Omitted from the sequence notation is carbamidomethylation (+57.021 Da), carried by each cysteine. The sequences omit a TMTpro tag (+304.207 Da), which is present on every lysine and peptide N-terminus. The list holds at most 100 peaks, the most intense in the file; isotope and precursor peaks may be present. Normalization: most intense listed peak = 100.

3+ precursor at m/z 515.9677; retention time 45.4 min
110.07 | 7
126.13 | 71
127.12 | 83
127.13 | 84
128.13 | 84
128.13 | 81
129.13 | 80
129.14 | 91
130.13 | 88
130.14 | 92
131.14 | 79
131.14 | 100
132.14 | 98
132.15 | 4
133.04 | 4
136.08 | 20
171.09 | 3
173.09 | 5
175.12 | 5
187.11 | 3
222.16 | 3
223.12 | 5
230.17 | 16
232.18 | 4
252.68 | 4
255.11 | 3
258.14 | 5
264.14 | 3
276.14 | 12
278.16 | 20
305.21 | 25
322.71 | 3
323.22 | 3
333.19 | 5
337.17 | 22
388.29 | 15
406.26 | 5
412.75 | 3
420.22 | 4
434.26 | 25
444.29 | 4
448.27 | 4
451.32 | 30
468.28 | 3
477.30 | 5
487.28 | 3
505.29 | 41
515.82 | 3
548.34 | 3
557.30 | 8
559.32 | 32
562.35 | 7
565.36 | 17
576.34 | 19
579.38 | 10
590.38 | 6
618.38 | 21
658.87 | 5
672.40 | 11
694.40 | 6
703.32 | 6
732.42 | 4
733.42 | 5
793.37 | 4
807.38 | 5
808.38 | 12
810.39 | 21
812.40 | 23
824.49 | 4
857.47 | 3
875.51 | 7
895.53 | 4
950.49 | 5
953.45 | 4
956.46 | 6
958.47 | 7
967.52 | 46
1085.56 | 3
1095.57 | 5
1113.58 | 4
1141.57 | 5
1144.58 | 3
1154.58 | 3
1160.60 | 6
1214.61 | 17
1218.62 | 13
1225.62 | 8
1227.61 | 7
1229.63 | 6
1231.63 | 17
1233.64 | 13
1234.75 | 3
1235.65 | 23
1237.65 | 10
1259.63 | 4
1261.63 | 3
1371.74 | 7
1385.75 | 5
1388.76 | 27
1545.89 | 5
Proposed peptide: RDIYDQK (0.99)
PTMs: only the fixed ones
Chemical formula: C56[13C]14H114N14[15N]4O20
Monoisotopic mass: 1544.8808 Da
Mass error: +0.3 ppm
Intensity explained: 67%
Bond coverage: 5 of 6
Precursor neutral mass: 1544.881 Da
Ions assigned:
126.13  tag reporter
127.12  tag reporter
127.13  tag reporter
128.13  tag reporter
128.13  tag reporter
129.13  tag reporter
129.14  tag reporter
130.13  tag reporter
130.14  tag reporter
131.14  tag reporter
131.14  tag reporter
132.14  tag reporter
132.15  tag reporter
136.08  imm(Y)
305.21  cleaved tag
451.32  y1
559.32  b2-NH3
562.35  y2-NH3
576.34  b2
579.38  y2
672.40  b3-NH3
694.40  y3
857.47  y4
950.49  b5-NH3
967.52  b5
1095.57  b6
1545.89  precursor

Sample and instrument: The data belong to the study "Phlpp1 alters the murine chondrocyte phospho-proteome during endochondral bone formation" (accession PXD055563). Sample from Mus musculus. The sample: material: chondrocytes; extract: total protein (unenriched); fraction: 03. The protease used was trypsin. Data were collected on Orbitrap Fusion Lumos.